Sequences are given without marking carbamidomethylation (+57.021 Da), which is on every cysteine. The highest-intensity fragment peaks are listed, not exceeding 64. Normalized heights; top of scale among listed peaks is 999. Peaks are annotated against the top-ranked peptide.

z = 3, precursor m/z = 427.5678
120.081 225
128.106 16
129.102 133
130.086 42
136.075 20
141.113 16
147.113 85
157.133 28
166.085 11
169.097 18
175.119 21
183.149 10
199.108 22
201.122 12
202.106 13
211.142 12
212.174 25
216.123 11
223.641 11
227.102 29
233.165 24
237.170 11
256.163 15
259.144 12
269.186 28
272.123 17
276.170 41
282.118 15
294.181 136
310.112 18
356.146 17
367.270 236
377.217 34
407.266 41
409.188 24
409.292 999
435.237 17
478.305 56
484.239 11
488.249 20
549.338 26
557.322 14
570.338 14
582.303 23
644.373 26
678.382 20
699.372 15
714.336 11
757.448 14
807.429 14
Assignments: [(147.113, "y1 +K"), (294.181, "y2 +F"), (407.266, "y3 +L"), (478.305, "y4 +A"), (549.338, "y5 +A"), (678.382, "y6 +E"), (807.429, "y7 +E"), (276.170, "b2 +FK"), (377.217, "b3 +T"), (129.102, "y1-H2O"), (130.086, "y1-NH3"), (259.144, "b2-NH3"), (714.336, "b6-H2O"), (256.163, "int AAL"), (272.123, "int EAA"), (356.146, "int PEE"), (120.081, "F immonium")]
Potential peptides:
#1 FKTPEEAALFK [0.99]
Elemental formula: C61H93N13O17 | Backbone bonds with an ion: 9 of 10 | Source protein: E3 SUMO-protein ligase RanBP2 (RANBP2, P49792) | Residues: 1285-1295 | Organism: Homo sapiens | Precursor neutral mass: 1279.682 Da

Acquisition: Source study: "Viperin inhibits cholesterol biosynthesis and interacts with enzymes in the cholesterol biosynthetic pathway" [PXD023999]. Sample from Homo sapiens. Sample details: strain: HEK293T; material: cells; genotype: 3x-FLAG-viperin overexpression; treatment: anti-FLAG pull-down; extract: anti-FLAG immunoprecipitation. Enzyme used for proteolysis: trypsin. The instrument in this experiment was Orbitrap Fusion; ions were fragmented by HCD.